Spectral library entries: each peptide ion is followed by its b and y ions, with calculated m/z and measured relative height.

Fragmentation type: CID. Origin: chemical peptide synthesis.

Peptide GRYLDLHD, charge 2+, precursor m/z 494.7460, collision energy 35
picco 214.130: 1 "b2"
picco 271.104: 13 "y2"
picco 384.188: 67 "y3"
picco 428.227: 56 "b7++"
picco 605.304: 100 "b5"
picco 718.388: 33 "b6"
picco 775.362: 2 "y6"

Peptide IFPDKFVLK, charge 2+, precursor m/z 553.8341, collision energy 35
picco 261.160: 13 "b2"
picco 423.758: 100 "y7++"
picco 497.292: 18 "y8++"
picco 506.334: 2 "y4"
picco 634.429: 4 "y5"
picco 749.456: 2 "y6"
picco 846.508: 73 "y7"
picco 847.471: 26 "b7"
picco 960.555: 2 "b8"

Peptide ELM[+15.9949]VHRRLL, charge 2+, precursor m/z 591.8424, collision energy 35
picco 243.134: 3 "b2"
picco 347.727: 4 "y5++"
picco 390.169: 6 "b3"
picco 397.261: 12 "y6++"
picco 401.287: 10 "y3"
picco 469.753: 23 "b7++"
picco 470.779: 7 "y7++"
picco 489.238: 13 "b4"
picco 526.295: 30 "b8++"
picco 527.321: 100 "y8++"
picco 557.388: 7 "y4"
picco 626.297: 1 "b5"
picco 782.398: 4 "b6"

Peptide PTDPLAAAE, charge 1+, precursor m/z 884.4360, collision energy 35
picco 314.135: 9 "b3"
picco 411.187: 1 "b4"
picco 524.271: 9 "b5"
picco 571.309: 33 "y6"
picco 595.309: 33 "b6"
picco 666.346: 93 "b7"
picco 686.336: 5 "y7"
picco 737.383: 100 "b8"
picco 787.383: 2 "y8"

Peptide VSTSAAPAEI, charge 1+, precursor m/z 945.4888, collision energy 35
picco 429.234: 100 "y4"
picco 500.271: 22 "y5"
picco 517.262: 11 "b6"
picco 571.309: 3 "y6"
picco 614.314: 3 "b7"
picco 658.341: 2 "y7"
picco 685.352: 7 "b8"
picco 759.388: 5 "y8"
picco 814.394: 34 "b9"

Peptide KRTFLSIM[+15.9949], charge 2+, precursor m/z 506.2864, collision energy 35
picco 166.053: 53 "y1"
picco 279.137: 23 "y2"
picco 285.203: 5 "b2"
picco 323.705: 4 "b5++"
picco 366.169: 14 "y3"
picco 367.221: 7 "b6++"
picco 386.251: 2 "b3"
picco 423.763: 44 "b7++"
picco 479.253: 7 "y4"
picco 533.319: 9 "b4"
picco 626.322: 11 "y5"
picco 646.404: 60 "b5"
picco 727.370: 5 "y6"
picco 733.436: 21 "b6"
picco 846.520: 100 "b7"
picco 883.471: 7 "y7"

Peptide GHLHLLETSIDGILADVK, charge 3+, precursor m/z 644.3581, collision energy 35
picco 246.181: 8 "y2"
picco 336.203: 4 "b6++"
picco 361.208: 13 "y3"
picco 400.724: 11 "b7++"
picco 432.245: 27 "y4"
picco 445.231: 2 "b4"
picco 451.248: 13 "b8++"
picco 472.277: 7 "y9++"
picco 494.764: 35 "b9++"
picco 515.793: 3 "y10++"
picco 545.329: 40 "y5"
picco 551.306: 57 "b10++"
picco 558.315: 4 "b5"
picco 566.316: 8 "y11++"
picco 608.820: 95 "b11++"
picco 630.838: 24 "y12++"
picco 637.330: 17 "b12++"
picco 658.413: 11 "y6"
picco 671.399: 8 "b6"
picco 687.380: 2 "y13++"
picco 693.872: 71 "b13++"
picco 715.435: 59 "y7"
picco 743.922: 2 "y14++"
picco 750.414: 77 "b14++"
picco 785.933: 47 "b15++"
picco 800.441: 12 "b7"
picco 812.451: 6 "y15++"
picco 830.462: 100 "y8"
picco 843.446: 28 "b16++"
picco 868.993: 2 "y16++"
picco 892.981: 15 "b17++"
picco 901.489: 5 "b8"
picco 943.546: 20 "y9"
picco 988.521: 7 "b9"
picco 1030.578: 7 "y10"
picco 1131.626: 3 "y11"
picco 1260.668: 1 "y12"

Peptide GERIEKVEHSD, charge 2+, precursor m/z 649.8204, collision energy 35
picco 221.077: 1 "y2"
picco 343.172: 4 "b3"
picco 357.201: 1 "b6++"
picco 358.136: 11 "y3"
picco 406.735: 2 "b7++"
picco 456.257: 2 "b4"
picco 487.178: 6 "y4"
picco 539.786: 100 "b9++"
picco 556.788: 17 "y9++"
picco 583.302: 63 "b10++"
picco 585.299: 17 "b5"
picco 586.247: 8 "y5"
picco 621.310: 4 "y10++"
picco 713.394: 6 "b6"
picco 714.342: 6 "y6"
picco 812.462: 13 "b7"
picco 843.384: 1 "y7"
picco 941.505: 29 "b8"
picco 956.468: 2 "y8"
picco 1078.564: 3 "b9"

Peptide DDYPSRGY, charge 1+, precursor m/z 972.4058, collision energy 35
picco 579.289: 4 "y5"
picco 734.310: 2 "b6"
picco 742.352: 100 "y6"
picco 857.379: 19 "y7"

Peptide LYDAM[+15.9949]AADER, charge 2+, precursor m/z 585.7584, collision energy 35
picco 277.155: 15 "b2"
picco 304.162: 24 "y2"
picco 354.653: 1 "y6++"
picco 392.182: 16 "b3"
picco 419.188: 16 "y3"
picco 447.685: 6 "y8++"
picco 463.219: 6 "b4"
picco 490.226: 15 "y4"
picco 529.216: 16 "y9++"
picco 561.263: 25 "y5"
picco 610.254: 7 "b5"
picco 681.291: 9 "b6"
picco 708.298: 22 "y6"
picco 752.328: 10 "b7"
picco 779.335: 21 "y7"
picco 867.355: 21 "b8"
picco 894.362: 100 "y8"
picco 996.398: 1 "b9"
picco 1057.426: 4 "y9"

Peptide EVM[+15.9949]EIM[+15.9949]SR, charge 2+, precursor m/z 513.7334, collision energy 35
picco 229.118: 1 "b2"
picco 262.151: 10 "y2"
picco 399.678: 18 "y6++"
picco 409.186: 39 "y3"
picco 505.196: 100 "b4"
picco 522.270: 12 "y4"
picco 618.280: 2 "b5"
picco 651.313: 13 "y5"
picco 798.348: 4 "y6"

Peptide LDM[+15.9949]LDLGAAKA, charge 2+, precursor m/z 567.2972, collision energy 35
picco 218.150: 13 "y2"
picco 229.118: 8 "b2"
picco 289.187: 12 "y3"
picco 360.224: 9 "y4"
picco 376.154: 22 "b3"
picco 417.246: 33 "y5"
picco 453.242: 37 "y9++"
picco 489.238: 13 "b4"
picco 510.755: 13 "y10++"
picco 522.773: 100 "b10++"
picco 530.330: 35 "y6"
picco 604.265: 21 "b5"
picco 645.357: 43 "y7"
picco 717.349: 18 "b6"
picco 758.441: 37 "y8"
picco 774.370: 6 "b7"
picco 845.407: 15 "b8"
picco 905.476: 28 "y9"
picco 916.444: 51 "b9"
picco 1020.503: 8 "y10"

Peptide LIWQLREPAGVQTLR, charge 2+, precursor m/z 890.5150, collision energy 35
picco 372.722: 2 "y7++"
picco 389.251: 2 "y3"
picco 413.255: 2 "b3"
picco 517.309: 4 "y4"
picco 541.313: 5 "b4"
picco 563.820: 2 "y10++"
picco 616.378: 2 "y5"
picco 620.362: 6 "y11++"
picco 632.364: 2 "b11++"
picco 654.397: 4 "b5"
picco 673.399: 9 "y6"
picco 684.391: 4 "y12++"
picco 696.393: 3 "b12++"
picco 744.436: 4 "y7"
picco 746.917: 2 "b13++"
picco 777.431: 10 "y13++"
picco 810.498: 22 "b6"
picco 833.973: 2 "y14++"
picco 841.489: 100 "y8"
picco 939.541: 41 "b7"
picco 970.532: 33 "y9"
picco 1036.594: 1 "b8"
picco 1107.631: 9 "b9"
picco 1126.633: 2 "y10"
picco 1164.652: 6 "b10"
picco 1263.721: 16 "b11"
picco 1391.779: 8 "b12"
picco 1492.827: 5 "b13"
picco 1605.911: 15 "b14"

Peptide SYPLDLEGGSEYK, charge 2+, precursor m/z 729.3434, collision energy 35
picco 251.103: 2 "b2"
picco 310.176: 2 "y2"
picco 583.272: 2 "y5"
picco 604.296: 100 "y11++"
picco 640.294: 7 "y6"
picco 689.350: 5 "b6"
picco 769.336: 5 "y7"
picco 818.393: 4 "b7"
picco 875.415: 2 "b8"
picco 882.420: 3 "y8"
picco 997.447: 4 "y9"
picco 1110.531: 1 "y10"
picco 1148.511: 2 "b11"
picco 1207.584: 10 "y11"